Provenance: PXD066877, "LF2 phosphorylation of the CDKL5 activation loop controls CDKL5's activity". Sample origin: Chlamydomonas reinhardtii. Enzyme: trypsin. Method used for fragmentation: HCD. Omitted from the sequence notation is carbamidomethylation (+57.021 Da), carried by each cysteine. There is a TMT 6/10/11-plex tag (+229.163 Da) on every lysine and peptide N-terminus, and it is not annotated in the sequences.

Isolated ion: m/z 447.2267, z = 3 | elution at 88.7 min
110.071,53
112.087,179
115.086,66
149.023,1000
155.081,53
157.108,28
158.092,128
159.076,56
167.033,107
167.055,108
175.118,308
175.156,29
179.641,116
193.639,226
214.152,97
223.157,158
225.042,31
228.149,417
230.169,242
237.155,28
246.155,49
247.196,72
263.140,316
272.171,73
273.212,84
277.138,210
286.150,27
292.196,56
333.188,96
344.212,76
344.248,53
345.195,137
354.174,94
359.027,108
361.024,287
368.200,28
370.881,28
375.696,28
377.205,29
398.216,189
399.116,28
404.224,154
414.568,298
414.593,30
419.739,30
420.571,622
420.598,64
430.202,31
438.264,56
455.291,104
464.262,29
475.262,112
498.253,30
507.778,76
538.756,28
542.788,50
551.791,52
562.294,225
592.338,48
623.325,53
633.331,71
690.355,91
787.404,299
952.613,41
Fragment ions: R-NH3 immonium (112.087) | y1-H2O (157.108) | y1-NH3 (158.092) | y1 (175.118) | b1^2 (193.639) | b2-H3PO4^2 (228.149) | whole tag (230.169) | y2 (246.155) | y9^3 (263.140) | b2^2 (277.138) | y3 (333.188) | b4^2 (354.174) | y4 (404.224) | parent-H3PO4^3 (414.568) | b7-H3PO4^2 (419.739) | b2-H3PO4 (455.291) | y5 (475.262) | b9-H2O^2 (538.756) | y6 (562.294) | y7 (633.331) | y8 (690.355) | y9 (787.404)
Plausible peptides:
1) RS[+79.9663]PGASAASAR	secure, 99%
Modified residues: phosphorylation on S2 | Monoisotopic mass: 1338.6608 Da | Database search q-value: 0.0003 | From protein: Kinesin motor domain-containing protein (CHLRE_10g463026v5, A0A2K3DC11) | Position in protein: 688-698 | Protein's organism: Chlamydomonas reinhardtii